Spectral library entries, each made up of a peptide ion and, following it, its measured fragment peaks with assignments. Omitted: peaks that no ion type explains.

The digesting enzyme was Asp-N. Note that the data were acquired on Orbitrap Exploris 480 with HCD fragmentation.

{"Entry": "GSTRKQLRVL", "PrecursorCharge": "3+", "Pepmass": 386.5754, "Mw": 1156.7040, "m_z": [132.102, 145.061, 320.680, 321.172, 329.685, 338.557, 367.568, 380.572, 380.902, 402.211, 448.296, 455.766, 456.809, 464.277, 473.282, 498.820, 500.356, 507.333, 530.305, 542.337, 550.849, 611.388, 628.414, 756.508], "i": [8, 14, 4, 4, 6, 7, 37, 12, 14, 3, 5, 4, 14, 7, 6, 16, 34, 100, 9, 8, 29, 9, 13, 8], "assignment": ["y1", "b2", "b6-H2O++", "b6-NH3++", "b6++", "y8+++", "y9+++", "prec-H2O+++", "prec-NH3+++", "b4", "y7-NH3++", "b8-NH3++", "y7++", "b8++", "int STRK", "y8-NH3++", "y4", "y8++", "b5", "y9-NH3++", "y9++", "y5-NH3", "y5", "y6"]}
Match confidence: 0.99

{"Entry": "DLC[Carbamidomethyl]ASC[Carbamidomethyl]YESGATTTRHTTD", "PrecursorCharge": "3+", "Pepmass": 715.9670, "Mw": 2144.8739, "m_z": [133.043, 136.076, 201.123, 204.080, 229.118, 232.075, 248.070, 293.114, 296.107, 301.096, 319.107, 324.101, 359.204, 389.149, 411.134, 453.143, 473.197, 540.180, 574.271, 629.301, 629.792, 711.817, 720.326, 730.345, 791.829, 800.341, 831.399, 834.849, 843.856, 870.367, 879.375, 932.445, 950.876, 959.390, 1003.482, 1060.503, 1147.535, 1258.561, 1276.577, 1439.635, 1599.668], "i": [65, 11, 100, 18, 25, 18, 13, 6, 8, 10, 13, 5, 5, 20, 4, 5, 4, 4, 8, 5, 3, 4, 15, 10, 4, 11, 17, 11, 34, 8, 22, 24, 6, 14, 11, 25, 43, 7, 22, 15, 4], "assignment": ["immonium C(cam)", "immonium Y", "a2", "int C[Carbamidomethyl]A-CO", "b2", "int C[Carbamidomethyl]A", "int SC[Carbamidomethyl]", "int YE", "int C[Carbamidomethyl]Y-CO", "int C[Carbamidomethyl]AS-H2O", "int C[Carbamidomethyl]AS", "int C[Carbamidomethyl]Y", "int TTR", "b3", "int SC[Carbamidomethyl]Y", "int C[Carbamidomethyl]YE", "y4", "int SC[Carbamidomethyl]YE", "y11++", "y5", "y12-H2O++", "y13-NH3++", "y13++", "y6", "y14-NH3++", "y14++", "y7", "y15-H2O++", "y15++", "y16-H2O++", "y16++", "y8", "y17-NH3++", "y17++", "y9", "y10", "y11", "y12-H2O", "y12", "y13", "y14"]}
Match confidence: 0.99